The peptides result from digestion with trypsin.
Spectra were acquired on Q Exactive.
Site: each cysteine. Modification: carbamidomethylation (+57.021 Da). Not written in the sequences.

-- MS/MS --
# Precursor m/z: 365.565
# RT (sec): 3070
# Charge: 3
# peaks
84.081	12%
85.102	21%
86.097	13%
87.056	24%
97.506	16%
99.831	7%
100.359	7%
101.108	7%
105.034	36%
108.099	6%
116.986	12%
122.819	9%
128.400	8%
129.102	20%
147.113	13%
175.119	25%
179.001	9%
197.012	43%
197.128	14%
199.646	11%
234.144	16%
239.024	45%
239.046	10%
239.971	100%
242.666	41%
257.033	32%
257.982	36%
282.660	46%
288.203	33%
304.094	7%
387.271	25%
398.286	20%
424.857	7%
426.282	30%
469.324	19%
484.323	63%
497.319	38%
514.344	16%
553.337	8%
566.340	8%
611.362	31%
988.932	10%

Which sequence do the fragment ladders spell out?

The precursor at m/z 365.565, charge 3+, has a neutral mass of 1093.673 Da.

Start at 19.018 (water plus a proton) and follow the y series from the C-terminus:
y1 175.119: +156.101 = R
y2 288.203: +113.084 = L/I
y3 387.271: +99.068 = V
y4 484.323: +97.052 = P
Last y ion to MH+: 610.36 = residues not identified by this step

From a start of one proton (1.007), the b ions read from the N-terminal end:
b? 426.282: +425.275 = residues not identified by this step
b? 497.319: +71.037 = A
b? 611.362: +114.043 = N

From these steps alone: [425.275]ANPVLR. Mass does not tell L from I, so L stands for either.

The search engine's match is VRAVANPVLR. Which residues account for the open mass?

VRAV accounts for the 425.275 gap (calc. 425.275).
Its calculated mass is 1093.672 Da, and the precursor gives 1093.673.

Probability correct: 99%
Explained peaks: L/I immonium = 86.097 | N immonium = 87.056 | y1 = 175.119 | y4++ = 242.666 | y2 = 288.203 | y3 = 387.271 | a4 = 398.286 | b4 = 426.282 | a5 = 469.324 | y4 = 484.323 | b5 = 497.319 | b6 = 611.362